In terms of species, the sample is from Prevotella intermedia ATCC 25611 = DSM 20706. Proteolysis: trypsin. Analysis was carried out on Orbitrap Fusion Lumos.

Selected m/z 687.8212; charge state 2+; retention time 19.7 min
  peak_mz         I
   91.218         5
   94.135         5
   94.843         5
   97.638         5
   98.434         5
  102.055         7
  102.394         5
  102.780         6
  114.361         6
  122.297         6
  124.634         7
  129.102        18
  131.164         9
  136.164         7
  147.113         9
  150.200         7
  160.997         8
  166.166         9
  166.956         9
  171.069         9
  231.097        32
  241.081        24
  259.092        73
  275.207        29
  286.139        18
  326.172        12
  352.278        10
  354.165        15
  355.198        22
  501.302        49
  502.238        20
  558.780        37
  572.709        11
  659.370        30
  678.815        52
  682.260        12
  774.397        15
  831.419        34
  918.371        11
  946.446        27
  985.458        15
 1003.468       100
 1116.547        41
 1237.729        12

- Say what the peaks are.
  y10: 1003.468
b2: 259.092
prec-18^2: 678.815
y4: 501.302
y11: 1116.547
y11^2: 558.780
y8: 831.419
a2: 231.097
y6: 659.370
y2: 275.207
y9: 946.446
b2-18: 241.081
internal PEK: 355.198
y10^2: 502.238
y1-18: 129.102
internal LGD: 286.139
y7: 774.397
b3-18: 354.165
y10-18: 985.458
y1: 147.113
a1: 102.055

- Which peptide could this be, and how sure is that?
  EELGDGDGTPEKK
Confidence: high

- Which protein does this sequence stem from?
  Lon protease (lon, A0A2M8TTH5), residues 263 to 275.

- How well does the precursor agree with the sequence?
  -2.3 ppm, based on a calculated m/z of 687.8228.

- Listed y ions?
  y1, y2, y4, y6, y7, y8, y9, y10 and y11.

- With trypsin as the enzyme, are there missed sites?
  1 altogether: after K12.